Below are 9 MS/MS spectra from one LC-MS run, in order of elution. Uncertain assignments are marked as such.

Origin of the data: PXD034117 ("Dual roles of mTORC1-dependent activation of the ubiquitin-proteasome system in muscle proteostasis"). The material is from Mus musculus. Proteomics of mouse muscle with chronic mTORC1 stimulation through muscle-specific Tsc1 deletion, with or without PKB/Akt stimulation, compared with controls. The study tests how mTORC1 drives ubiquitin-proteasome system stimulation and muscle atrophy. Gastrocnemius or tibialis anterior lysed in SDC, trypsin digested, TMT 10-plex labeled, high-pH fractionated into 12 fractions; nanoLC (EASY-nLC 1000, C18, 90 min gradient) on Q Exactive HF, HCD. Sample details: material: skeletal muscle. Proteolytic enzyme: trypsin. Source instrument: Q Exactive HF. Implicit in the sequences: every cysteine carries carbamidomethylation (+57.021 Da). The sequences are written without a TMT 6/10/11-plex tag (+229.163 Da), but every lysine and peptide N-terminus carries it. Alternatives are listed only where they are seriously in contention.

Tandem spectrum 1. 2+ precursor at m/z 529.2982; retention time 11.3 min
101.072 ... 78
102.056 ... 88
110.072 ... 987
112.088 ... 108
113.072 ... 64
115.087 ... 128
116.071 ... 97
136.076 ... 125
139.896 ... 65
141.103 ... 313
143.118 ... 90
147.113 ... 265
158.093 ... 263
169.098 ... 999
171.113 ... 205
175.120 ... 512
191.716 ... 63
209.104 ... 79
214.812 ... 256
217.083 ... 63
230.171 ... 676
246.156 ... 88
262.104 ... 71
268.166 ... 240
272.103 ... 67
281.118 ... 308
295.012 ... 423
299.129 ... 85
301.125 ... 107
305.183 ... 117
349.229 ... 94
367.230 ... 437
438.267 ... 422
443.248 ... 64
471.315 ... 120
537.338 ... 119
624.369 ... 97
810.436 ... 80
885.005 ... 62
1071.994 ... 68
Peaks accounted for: -
Peptide: unassigned

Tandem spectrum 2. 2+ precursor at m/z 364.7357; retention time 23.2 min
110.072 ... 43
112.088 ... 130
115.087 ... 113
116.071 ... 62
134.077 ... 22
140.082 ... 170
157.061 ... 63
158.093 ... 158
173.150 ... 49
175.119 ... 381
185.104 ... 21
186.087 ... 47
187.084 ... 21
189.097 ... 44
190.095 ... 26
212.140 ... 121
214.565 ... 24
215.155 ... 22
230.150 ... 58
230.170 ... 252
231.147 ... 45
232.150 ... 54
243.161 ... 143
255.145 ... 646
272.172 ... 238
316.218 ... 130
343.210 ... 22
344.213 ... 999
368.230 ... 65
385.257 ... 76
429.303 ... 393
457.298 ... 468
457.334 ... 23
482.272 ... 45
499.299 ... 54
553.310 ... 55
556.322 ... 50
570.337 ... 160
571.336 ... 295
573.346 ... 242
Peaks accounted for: -
Peptide: no reliable match

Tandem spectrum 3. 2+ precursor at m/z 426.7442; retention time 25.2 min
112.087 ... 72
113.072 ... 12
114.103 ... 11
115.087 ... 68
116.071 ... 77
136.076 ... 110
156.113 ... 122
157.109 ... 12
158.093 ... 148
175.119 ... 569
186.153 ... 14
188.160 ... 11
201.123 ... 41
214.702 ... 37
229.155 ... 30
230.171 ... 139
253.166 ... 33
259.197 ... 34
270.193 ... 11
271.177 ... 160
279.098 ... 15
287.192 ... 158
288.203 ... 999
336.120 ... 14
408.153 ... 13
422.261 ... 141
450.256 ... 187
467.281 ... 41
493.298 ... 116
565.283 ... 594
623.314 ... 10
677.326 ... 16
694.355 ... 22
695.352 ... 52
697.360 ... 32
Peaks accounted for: -
Peptide: not identified

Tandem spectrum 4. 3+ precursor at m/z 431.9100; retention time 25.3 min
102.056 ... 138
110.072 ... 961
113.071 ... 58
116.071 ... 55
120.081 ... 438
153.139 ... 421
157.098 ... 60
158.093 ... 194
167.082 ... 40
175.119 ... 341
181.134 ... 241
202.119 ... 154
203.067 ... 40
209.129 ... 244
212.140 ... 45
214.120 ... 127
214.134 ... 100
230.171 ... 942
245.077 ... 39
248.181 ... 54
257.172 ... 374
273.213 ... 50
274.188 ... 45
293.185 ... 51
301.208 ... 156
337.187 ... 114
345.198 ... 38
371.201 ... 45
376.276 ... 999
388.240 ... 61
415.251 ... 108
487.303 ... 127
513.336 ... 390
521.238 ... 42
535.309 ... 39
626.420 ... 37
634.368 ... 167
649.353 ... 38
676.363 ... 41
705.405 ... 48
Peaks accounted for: -
Peptide: not identified

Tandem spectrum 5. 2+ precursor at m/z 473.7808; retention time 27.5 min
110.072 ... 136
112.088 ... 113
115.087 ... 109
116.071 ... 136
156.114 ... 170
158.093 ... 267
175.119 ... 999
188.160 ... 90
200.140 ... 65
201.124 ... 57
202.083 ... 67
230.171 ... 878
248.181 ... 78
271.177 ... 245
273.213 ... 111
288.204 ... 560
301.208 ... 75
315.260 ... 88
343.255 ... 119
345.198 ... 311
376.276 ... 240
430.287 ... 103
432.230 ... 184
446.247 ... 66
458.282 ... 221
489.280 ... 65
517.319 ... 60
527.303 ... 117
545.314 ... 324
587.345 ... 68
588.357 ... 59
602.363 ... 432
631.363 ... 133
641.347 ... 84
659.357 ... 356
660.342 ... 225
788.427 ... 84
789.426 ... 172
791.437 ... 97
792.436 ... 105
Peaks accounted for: -
Peptide: no confident match

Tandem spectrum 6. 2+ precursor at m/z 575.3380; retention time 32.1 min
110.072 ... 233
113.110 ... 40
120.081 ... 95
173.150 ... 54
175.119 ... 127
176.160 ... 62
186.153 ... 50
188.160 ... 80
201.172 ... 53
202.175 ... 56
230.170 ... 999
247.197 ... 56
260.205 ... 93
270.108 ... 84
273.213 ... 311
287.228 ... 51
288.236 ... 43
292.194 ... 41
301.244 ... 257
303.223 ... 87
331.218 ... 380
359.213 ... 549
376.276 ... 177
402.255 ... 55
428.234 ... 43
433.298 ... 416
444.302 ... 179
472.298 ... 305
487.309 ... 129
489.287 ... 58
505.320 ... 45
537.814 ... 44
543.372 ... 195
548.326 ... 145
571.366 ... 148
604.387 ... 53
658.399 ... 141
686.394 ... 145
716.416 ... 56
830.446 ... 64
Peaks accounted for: -
Peptide: no peptide assigned

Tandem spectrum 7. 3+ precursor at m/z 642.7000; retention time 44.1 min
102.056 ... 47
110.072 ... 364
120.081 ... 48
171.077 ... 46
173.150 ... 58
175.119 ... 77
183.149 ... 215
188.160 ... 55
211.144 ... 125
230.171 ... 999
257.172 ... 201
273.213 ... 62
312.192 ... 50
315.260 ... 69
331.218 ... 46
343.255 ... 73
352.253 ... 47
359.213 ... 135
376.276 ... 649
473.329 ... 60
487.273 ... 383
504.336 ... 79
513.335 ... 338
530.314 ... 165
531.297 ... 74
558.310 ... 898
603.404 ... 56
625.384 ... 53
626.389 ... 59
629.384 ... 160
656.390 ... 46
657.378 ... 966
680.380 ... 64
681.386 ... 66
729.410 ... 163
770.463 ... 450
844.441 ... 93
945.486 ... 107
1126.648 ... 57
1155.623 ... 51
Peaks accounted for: -
Peptide: no peptide assigned

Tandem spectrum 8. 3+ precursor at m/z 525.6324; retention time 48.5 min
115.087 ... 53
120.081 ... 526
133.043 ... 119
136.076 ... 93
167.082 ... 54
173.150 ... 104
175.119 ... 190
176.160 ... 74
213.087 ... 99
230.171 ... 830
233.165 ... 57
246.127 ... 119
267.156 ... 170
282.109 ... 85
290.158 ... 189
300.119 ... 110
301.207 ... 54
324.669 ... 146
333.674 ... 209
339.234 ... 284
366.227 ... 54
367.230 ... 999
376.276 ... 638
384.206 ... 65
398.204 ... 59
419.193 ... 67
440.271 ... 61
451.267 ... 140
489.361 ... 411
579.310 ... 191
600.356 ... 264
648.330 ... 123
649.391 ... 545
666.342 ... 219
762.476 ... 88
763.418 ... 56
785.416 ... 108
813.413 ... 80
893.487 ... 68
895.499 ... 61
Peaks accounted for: -
Peptide: no confident match

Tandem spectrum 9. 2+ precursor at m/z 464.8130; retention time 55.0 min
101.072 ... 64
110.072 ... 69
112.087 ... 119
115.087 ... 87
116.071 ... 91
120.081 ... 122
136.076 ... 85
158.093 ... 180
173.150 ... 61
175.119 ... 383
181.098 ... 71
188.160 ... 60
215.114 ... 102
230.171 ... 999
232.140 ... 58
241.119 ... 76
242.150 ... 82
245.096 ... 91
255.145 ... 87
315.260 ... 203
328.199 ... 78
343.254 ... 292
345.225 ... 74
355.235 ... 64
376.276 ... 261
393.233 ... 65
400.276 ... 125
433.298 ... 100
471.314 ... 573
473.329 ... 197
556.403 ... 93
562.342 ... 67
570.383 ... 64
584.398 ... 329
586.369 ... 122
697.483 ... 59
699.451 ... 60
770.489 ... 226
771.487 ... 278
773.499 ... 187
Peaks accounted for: 230.171 tag ion, 471.314 b3, 175.119 y1, 584.398 b4, 343.254 b1, 315.260 a1, 158.093 y1-17, 586.369 y6, 112.087 imm. R-17, 215.114 y2-17, 556.403 a4, 242.150 int. AGL, 328.199 y3-17, 345.225 y3, 355.235 int. AGLI, 697.483 b5, 232.140 y2
Peptide: LAGLIGR
Certainty: 35%
Alternatives: LAGLLGR, 35%
I/L variants: identical fragment masses.